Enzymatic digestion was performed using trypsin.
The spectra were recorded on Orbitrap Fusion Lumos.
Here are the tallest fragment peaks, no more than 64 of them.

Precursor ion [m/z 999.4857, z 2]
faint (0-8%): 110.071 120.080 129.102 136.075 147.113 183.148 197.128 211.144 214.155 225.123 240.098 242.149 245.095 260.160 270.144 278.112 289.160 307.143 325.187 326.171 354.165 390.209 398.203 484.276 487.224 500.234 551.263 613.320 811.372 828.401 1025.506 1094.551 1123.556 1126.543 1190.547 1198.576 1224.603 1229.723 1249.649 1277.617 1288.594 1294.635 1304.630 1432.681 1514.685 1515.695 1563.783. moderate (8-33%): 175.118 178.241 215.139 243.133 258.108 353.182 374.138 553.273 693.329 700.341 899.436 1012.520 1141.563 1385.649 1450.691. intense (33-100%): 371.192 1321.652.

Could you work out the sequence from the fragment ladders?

The precursor appears at m/z 999.4857 with charge 2+; its neutral mass is 1996.957 Da.

y series, read from the C-terminus, starting from water plus a proton (19.018):
y1 175.118: +156.100 = R
y2 289.160: +114.042 = N
y3 390.209: +101.049 = T
y4 553.273: +163.064 = Y
y5 700.341: +147.068 = F
y6 828.401: +128.060 = Q
y7 899.436: +71.035 = A
y8 1012.520: +113.084 = L/I
y9 1141.563: +129.043 = E
y10 1288.594: +147.031 = M(+15.99)
y11 1385.649: +97.055 = P
y12 1514.685: +129.036 = E
Last y ion to whole peptide (MH+): 483.28 = residues left unassigned

Reading the b ions from the N-terminus, with a proton (1.007) as the start:
b2 243.133: +242.126 = a gap (could be E + L/I, or K + N, in either order)
b3 371.192: +128.059 = Q
b4 484.276: +113.084 = L/I
b5 613.320: +129.044 = E

Sequence with mass gaps: (242.126 Da)QLEPM(ox)ELAQFYTNR. Each L may be isoleucine.

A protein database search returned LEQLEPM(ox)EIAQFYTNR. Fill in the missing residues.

The gap of 242.126 is LE, calculated 242.127.
The whole peptide comes to 1996.956 Da, against 1996.957 measured.

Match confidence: 0.99
Explained peaks:
- 120.080: imm(F)
- 136.075: imm(Y)
- 175.118: y1
- 214.155: int(QL-CO)
- 215.139: a2
- 225.123: b2-H2O
- 240.098: int(EQ-H2O)
- 242.149: int(QL)
- 243.133: b2
- 245.095: int(PM(ox))
- 258.108: int(EQ)
- 289.160: y2
- 353.182: b3-H2O
- 354.165: b3-NH3
- 371.192: b3
- 374.138: int(EPM(ox))
- 390.209: y3
- 484.276: b4
- 487.224: int(LEPM(ox))
- 500.234: int(EQLE)
- 553.273: y4
- 613.320: b5
- 693.329: y11 2+
- 700.341: y5
- 811.372: y6-NH3
- 828.401: y6
- 899.436: y7
- 1012.520: y8
- 1123.556: y9-H2O
- 1141.563: y9
- 1224.603: y10-CH4SO
- 1288.594: y10
- 1321.652: y11-CH4SO
- 1385.649: y11
- 1450.691: y12-CH4SO
- 1514.685: y12
- 1515.695: y12 isotope
- 1563.783: y13-CH4SO
Another precursor seems to contribute: TPAQWGTDDPYLTPFC(cam)K/2 at m/z 998.96, with y1 147.113, b3 270.144, y2 307.143, b4 398.203, y4 551.263, y8 1025.506